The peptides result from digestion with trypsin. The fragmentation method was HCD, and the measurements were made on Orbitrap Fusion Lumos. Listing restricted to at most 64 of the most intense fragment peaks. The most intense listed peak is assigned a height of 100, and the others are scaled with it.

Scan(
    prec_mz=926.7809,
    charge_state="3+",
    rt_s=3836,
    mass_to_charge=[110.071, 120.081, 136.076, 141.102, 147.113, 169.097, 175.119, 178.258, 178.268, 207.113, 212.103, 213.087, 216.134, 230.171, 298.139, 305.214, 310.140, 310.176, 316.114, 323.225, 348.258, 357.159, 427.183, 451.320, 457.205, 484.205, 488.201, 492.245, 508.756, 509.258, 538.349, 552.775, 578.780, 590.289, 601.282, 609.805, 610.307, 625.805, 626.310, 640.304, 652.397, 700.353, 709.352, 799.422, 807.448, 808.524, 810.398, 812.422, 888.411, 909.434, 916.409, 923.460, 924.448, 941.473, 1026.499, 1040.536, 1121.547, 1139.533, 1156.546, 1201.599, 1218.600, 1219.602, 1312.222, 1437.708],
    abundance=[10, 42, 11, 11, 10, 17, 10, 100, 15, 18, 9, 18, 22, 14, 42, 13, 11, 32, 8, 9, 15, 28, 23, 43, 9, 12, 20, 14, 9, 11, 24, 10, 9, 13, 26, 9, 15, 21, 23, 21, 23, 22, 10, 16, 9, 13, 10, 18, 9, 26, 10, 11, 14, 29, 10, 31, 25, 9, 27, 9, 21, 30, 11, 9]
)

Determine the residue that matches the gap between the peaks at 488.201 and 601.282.
Measured gap 113.081 versus residue mass 113.084: a match to leucine or isoleucine (L/I).

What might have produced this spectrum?
C(cam)PVMLVVGDNAPAEEGVVEC(cam)NSK(tmtpro)
Confidence in the match: 90%

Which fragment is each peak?
451.320 is y(1), 298.139 is PAE internal, 1040.536 is y(6), 941.473 is y(5), 357.159 is b(3), 1156.546 is b(11), 601.282 is b(5), 538.349 is y(2), 427.183 is PAEE internal, 652.397 is y(3), 700.353 is b(6), 488.201 is b(4), 812.422 is y(4), 799.422 is b(7), 924.448 is y(5)-NH3, 305.214 is intact tag, 484.205 is PAEEG internal, 923.460 is y(5)-H2O, 1437.708 is y(10)-NH3, 1139.533 is b(11)-NH3, 316.114 is EEG internal

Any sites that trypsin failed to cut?
Missed sites: 0.

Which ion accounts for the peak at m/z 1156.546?
It is b(11) at m/z 1156.546: the first 11 residues (CPVMLVVGDNA), charge 1+.